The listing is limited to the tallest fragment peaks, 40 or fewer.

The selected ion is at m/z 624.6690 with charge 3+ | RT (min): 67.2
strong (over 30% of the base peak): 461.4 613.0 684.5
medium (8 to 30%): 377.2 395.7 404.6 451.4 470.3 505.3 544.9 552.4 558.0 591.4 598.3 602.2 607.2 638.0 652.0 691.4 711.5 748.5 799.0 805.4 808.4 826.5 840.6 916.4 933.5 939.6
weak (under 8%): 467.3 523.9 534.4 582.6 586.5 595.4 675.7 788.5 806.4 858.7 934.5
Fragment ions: 377.2 (y3), 505.3 (y4), 691.4 (y5), 805.4 (y6), 933.5 (y7), 467.3 (y7^2+), 523.9 (y8^2+), 826.5 (b5), 939.6 (b6), 470.3 (b6^2+), 591.4 (b8^2+), 684.5 (b9^2+), 748.5 (b10^2+), 799.0 (b11^2+), 788.5 (y6-NH3), 916.4 (y7-NH3), 808.4 (b5-H2O), 461.4 (b6-H2O^2+), 840.6 (b12-H2O^2+), 806.4 (y6 isotope), 934.5 (y7 isotope)
Peptide candidates:
1. (+304.21)-VFSSTLQNWQTTR: 99%
Formula: C77[13C]7H131N21[15N]2O25 | Precursor error: -0.5 ppm | Bond coverage: 7 of 12 | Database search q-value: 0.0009 | Source protein: Exportin-T (XPOT, O43592) | Precursor neutral mass: 1870.985 Da

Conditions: The material is from Homo sapiens. Experimental condition: material: retina (macular punch inferior to fovea); mixed in multiplex: post-mortem interval 12 h and 18 h, 7 donors; fraction: high pH fraction 33% acetonitrile. Proteins were proteolysed with trypsin. The mass spectrometer used was Orbitrap Eclipse, with CID as the fragmentation method. MS2 resolution: low (0.5 m/z tolerance).